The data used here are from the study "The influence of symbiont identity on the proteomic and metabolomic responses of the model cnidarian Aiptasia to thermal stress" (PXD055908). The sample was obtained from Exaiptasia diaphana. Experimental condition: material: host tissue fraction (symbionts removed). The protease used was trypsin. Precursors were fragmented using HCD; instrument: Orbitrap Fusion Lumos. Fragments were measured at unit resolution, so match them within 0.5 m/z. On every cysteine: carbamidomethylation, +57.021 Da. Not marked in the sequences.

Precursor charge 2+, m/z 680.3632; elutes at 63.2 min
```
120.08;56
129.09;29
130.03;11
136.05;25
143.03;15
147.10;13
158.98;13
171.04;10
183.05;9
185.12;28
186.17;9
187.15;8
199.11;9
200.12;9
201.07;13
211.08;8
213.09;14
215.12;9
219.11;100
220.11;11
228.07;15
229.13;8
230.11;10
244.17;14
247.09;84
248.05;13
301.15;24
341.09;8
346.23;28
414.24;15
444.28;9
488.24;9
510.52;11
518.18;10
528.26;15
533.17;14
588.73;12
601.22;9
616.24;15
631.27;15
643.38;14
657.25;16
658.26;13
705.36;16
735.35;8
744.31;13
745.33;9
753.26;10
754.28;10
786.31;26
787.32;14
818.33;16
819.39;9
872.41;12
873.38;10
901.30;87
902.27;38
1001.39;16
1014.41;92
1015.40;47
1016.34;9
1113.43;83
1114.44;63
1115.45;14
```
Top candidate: FVVLDEENLGPK
Conf.: almost certain
Modifications: none
Theoretical neutral mass: 1358.7082 Da
Intensity explained: 57%
Cleavages seen: 10 of 11
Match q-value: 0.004
Taxon: Exaiptasia diaphana
Measured neutral mass: 1358.712 Da
Order not shown by the fragments: F1-V2
Matched peaks: y1-H2O at 129.09; y1 at 147.10; a2 at 219.11; y2 at 244.17; b2 at 247.09; y3 at 301.15; b3 at 346.23; y4 at 414.24; y5 at 528.26; y6 at 657.25; y7 at 786.31; y7 isotope at 787.32; y8 at 901.30; y8 isotope at 902.27; y9 at 1014.41; y9 isotope at 1015.40; y10 at 1113.43; y10 isotope at 1114.44